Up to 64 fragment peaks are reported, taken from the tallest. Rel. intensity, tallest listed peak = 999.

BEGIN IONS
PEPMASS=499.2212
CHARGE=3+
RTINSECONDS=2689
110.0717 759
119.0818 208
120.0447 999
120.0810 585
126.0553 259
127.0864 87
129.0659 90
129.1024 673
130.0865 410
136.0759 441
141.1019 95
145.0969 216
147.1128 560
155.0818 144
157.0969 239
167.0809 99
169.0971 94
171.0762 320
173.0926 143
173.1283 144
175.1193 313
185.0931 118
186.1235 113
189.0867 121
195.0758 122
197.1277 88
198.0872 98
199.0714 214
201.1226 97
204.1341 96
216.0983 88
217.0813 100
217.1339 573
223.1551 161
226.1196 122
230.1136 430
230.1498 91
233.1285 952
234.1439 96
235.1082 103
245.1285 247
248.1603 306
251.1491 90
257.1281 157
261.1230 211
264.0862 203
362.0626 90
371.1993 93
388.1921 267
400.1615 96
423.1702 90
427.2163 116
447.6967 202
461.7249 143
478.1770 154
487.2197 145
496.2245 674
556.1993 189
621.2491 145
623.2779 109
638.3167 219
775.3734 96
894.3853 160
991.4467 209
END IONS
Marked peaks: 110.07 immonium H | 120.08 immonium F | 129.10 y1-H2O | 130.09 y1-NH3 | 147.11 y1 | 198.09 b2-H2O | 199.07 b2-NH3 | 216.10 b2 | 230.15 y2-H2O | 248.16 y2 | 388.19 y6++ | 400.16 internal DFH | 461.72 y7++ | 478.18 b8-H2O++ | 556.20 b5-H2O | 638.32 y5 | 775.37 y6
Best candidate: QSENDFHDFQTK
Match confidence: 99%
Close rivals: none
Elemental formula: C64H90N18O24; Bond coverage: 6 of 11; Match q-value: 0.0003; Protein match: Trimethylguanosine synthase (tgs-1, Q94013); Residues: 212-223; Taxon: Caenorhabditis elegans; Neutral mass: 1494.642 Da

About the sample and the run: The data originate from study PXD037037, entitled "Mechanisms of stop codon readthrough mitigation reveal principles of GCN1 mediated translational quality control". Species listed for the study: Caenorhabditis elegans and Homo sapiens. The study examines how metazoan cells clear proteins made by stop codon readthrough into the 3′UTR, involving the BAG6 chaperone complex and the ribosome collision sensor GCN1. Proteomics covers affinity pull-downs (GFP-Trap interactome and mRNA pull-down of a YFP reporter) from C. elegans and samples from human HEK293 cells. Enzyme used for proteolysis: trypsin. Run on Q Exactive HF, fragmented with HCD.